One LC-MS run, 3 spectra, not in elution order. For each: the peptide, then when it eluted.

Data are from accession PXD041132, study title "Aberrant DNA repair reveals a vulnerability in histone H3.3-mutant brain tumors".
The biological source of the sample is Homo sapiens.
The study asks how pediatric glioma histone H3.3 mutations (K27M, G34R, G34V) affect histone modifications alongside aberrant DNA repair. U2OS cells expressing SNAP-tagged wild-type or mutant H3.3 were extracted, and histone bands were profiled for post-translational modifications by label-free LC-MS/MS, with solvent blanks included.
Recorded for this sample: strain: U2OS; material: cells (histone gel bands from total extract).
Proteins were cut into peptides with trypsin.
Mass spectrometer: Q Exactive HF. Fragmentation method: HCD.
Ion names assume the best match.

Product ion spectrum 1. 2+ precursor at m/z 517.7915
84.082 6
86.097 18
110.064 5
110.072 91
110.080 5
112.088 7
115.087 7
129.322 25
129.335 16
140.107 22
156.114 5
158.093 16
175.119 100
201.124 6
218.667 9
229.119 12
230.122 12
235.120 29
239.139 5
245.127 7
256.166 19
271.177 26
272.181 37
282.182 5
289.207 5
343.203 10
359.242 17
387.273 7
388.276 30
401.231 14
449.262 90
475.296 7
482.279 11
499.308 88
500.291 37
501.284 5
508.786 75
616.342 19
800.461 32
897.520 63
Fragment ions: {"y1": 175.119, "y2": 359.242, "y4": 616.342, "y5": 800.461, "y6": 897.520, "y6 2+": 449.262, "b2": 235.120, "y1-NH3": 158.093, "b3-H2O": 401.231, "p-H2O 2+": 508.786, "int PK[+56.0262]": 282.182, "immonium H": 110.072, "immonium R-NH3": 112.088}
Hits:
* HPK[+56.0262]QEK[+56.0262]R [90%]
Eluted at 26.9 min

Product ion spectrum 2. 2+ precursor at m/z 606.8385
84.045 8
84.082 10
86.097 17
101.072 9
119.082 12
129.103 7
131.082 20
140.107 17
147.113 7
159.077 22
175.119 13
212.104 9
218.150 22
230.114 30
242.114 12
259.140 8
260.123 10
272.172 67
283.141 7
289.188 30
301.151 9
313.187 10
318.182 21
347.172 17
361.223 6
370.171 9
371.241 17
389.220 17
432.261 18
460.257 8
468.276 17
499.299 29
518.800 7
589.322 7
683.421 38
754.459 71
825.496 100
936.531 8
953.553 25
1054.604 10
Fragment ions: {"y1": 175.119, "y2": 272.172, "y3": 371.241, "y4": 499.299, "y5": 683.421, "y6": 754.459, "y7": 825.496, "y8": 953.553, "y9": 1054.604, "b2": 159.077, "b3": 260.123, "y8-NH3": 936.531, "y9-H2O 2+": 518.800, "b3-H2O": 242.114, "b4-H2O": 370.171, "a2": 131.082, "int TQ-H2O": 212.104, "int TQ": 230.114, "int ATQ-H2O": 283.141, "int ATQ": 301.151, "int K[+56.0262]Q": 313.187, "immonium Q-NH3": 84.045, "immonium Q": 101.072}
Hits:
* SATQAAK[+56.0262]QVPR [90%]
Eluted at 35.7 min

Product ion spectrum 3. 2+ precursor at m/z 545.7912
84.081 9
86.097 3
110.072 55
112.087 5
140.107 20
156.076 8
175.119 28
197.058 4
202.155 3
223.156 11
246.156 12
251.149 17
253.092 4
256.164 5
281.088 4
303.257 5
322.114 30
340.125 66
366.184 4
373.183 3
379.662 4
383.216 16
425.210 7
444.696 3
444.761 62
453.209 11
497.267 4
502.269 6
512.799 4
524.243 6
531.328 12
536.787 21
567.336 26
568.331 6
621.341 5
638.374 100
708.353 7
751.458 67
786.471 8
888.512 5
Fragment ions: {"y1": 175.119, "y2": 246.156, "y3": 383.216, "y4": 567.336, "y5": 638.374, "y6": 751.458, "y7": 888.512, "y7 2+": 444.761, "b3": 340.125, "b4": 453.209, "b5": 524.243, "y3-NH3": 366.184, "y5-NH3": 621.341, "b3-H2O": 322.114, "p-H2O 2+": 536.787, "int HL-CO": 223.156, "int HL": 251.149, "int DH": 253.092, "int AK[+56.0262]": 256.164, "immonium L/I": 86.097, "immonium H": 110.072, "immonium R-NH3": 112.087}
Hits:
* SDHLAK[+56.0262]HAR [90%]
Eluted at 27.8 min